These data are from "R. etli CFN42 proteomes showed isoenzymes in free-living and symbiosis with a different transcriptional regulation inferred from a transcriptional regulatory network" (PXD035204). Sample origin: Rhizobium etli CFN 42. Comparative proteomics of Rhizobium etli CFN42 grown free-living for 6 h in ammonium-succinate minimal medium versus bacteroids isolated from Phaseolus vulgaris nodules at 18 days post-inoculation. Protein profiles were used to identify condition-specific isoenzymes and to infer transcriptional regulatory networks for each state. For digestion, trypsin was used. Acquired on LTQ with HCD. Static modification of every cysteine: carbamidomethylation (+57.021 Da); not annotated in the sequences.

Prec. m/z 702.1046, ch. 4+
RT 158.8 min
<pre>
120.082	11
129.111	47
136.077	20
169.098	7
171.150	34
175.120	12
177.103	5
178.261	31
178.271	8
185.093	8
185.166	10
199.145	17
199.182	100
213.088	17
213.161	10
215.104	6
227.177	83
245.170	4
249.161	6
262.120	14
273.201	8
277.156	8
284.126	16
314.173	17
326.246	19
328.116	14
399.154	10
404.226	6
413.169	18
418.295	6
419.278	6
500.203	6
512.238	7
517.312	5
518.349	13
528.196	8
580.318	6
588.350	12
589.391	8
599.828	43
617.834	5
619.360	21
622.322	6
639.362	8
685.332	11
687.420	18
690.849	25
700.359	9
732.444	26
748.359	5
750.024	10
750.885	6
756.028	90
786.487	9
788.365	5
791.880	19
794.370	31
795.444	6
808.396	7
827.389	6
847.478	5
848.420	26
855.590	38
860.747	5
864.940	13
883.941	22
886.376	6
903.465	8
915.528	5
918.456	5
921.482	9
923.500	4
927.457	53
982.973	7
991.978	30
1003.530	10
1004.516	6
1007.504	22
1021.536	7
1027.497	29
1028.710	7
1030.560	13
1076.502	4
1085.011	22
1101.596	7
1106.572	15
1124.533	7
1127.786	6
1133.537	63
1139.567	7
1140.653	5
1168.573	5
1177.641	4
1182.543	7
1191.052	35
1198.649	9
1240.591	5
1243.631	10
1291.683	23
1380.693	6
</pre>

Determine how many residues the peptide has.
Number of residues: 25.

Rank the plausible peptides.
LLVVDPDAESALSDHHVCDLPSFLR
Conf.: firm, 99%

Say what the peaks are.
y1 175.120 | y5 619.360 | y6 732.444 | y7 847.478 | y8 1007.504 | y9 1106.572 | y10 1243.631 | y10++ 622.322 | y11 1380.693 | y11++ 690.849 | y12++ 748.359 | y13++ 791.880 | y14++ 848.420 | y15++ 883.941 | y16++ 927.457 | y17++ 991.978 | y18++ 1027.497 | y18+++ 685.332 | y19++ 1085.011 | y20++ 1133.537 | y20+++ 756.028 | y21++ 1191.052 | y21+++ 794.370 | y22++ 1240.591 | y22+++ 827.389 | b2 227.177 | b3 326.246 | y16-H2O++ 918.456 | y17-H2O++ 982.973 | y19-NH3++ 1076.502 | y20-H2O++ 1124.533 | y21-NH3++ 1182.543 | a2 199.182 | internal VV-CO 171.150 | internal PS 185.093 | internal LV-CO 185.166 | internal VV 199.145 | internal DP 213.088 | internal LV 213.161 | internal VD 215.104 | internal PDA 284.126 | internal VVD 314.173 | internal DPD 328.116 | internal DPDA 399.154 | internal PDAE 413.169 | internal PDAES 500.203 | F immonium 120.082

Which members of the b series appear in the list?
b2 and b3.

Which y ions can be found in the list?
y1, y5, y6, y7, y8, y9, y10, y11, y12, y13, y14, y15, y16, y17, y18, y19, y20, y21 and y22.

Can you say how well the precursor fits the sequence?
Referenced to the computed m/z of 702.1024, the error is +3.2 ppm.

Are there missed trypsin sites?
None.